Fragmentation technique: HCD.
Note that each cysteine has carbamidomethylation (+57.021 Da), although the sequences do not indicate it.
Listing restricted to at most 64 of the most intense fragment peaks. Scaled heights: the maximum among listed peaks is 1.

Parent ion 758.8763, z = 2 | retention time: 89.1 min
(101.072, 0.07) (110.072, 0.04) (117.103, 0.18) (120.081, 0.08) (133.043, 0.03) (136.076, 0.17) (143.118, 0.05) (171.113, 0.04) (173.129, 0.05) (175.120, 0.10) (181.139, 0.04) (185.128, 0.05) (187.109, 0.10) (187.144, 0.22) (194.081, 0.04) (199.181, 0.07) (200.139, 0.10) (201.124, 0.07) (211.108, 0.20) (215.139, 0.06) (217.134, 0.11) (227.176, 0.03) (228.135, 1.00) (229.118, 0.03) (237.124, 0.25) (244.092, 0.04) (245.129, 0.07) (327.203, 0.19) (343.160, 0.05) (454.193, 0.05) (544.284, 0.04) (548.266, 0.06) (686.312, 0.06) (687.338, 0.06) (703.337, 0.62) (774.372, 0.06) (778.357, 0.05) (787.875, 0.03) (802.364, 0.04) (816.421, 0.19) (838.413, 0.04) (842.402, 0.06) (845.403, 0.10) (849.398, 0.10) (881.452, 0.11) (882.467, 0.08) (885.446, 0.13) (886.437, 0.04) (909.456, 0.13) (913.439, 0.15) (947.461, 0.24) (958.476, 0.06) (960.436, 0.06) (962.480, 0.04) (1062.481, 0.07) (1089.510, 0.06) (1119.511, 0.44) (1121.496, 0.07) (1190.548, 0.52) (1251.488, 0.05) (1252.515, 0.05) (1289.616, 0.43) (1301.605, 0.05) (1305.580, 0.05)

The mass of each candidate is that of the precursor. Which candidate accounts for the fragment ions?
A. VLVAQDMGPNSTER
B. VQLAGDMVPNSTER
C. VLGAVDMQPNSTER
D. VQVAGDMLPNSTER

D: VQVAGDMLPNSTER. b and y ions matched in the spectrum: 2 for A, 4 for B, 2 for C and 10 for D.

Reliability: 99%
Peak identities: 101.072 -> imm. Q, 143.118 -> int VA-CO, 171.113 -> int VA, 175.120 -> y1, 200.139 -> a2, 211.108 -> b2-NH3, 228.135 -> b2, 244.092 -> int AGD, 327.203 -> b3, 343.160 -> int VAGD, 686.312 -> y6-NH3, 703.337 -> y6, 816.421 -> y7, 947.461 -> y8, 1062.481 -> y9, 1119.511 -> y10, 1190.548 -> y11, 1289.616 -> y12